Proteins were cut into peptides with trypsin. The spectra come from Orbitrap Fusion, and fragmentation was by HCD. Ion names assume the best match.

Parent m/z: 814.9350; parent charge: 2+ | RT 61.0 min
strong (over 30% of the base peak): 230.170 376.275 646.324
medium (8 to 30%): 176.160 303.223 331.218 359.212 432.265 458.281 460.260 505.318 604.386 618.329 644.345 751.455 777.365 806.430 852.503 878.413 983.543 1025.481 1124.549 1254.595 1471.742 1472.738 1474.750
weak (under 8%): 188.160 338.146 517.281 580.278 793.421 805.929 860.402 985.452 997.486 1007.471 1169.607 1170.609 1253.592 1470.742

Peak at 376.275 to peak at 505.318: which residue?
That is a gap of 129.043, so it matches glutamate (E) (residue mass 129.043).

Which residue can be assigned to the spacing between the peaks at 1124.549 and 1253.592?
The spacing of 129.043 matches glutamate (E), whose residue mass is 129.043.

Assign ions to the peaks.
230.170: intact tag
303.223: a1
331.218: b1
376.275: y1
432.265: a2
460.260: b2
505.318: y2
517.281: b3
604.386: y3
618.329: a4
646.324: b4
751.455: y4
777.365: b5
805.929: prec-H2O++
806.430: prec-H2O++ iso1
852.503: y5
860.402: b6-H2O
878.413: b6
983.543: y6
997.486: a7
1007.471: b7-H2O
1025.481: b7
1124.549: b8
1169.607: y8
1170.609: y8 iso1
1253.592: b9
1254.595: b9 iso1

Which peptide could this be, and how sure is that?
(+229.16)-TEGEMTFVEK(+229.16)
Estimated confidence: secure, 99%

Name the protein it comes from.
SAXO downstream of blistered (Sdb, A1Z9M5), residues 718 to 727.

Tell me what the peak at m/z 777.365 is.
m/z 777.365 is b5: the first 5 residues (TEGEM), charge 1+.

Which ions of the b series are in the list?
b1, b2, b3, b4, b5, b6, b7, b8 and b9.

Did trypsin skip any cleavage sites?
No missed sites.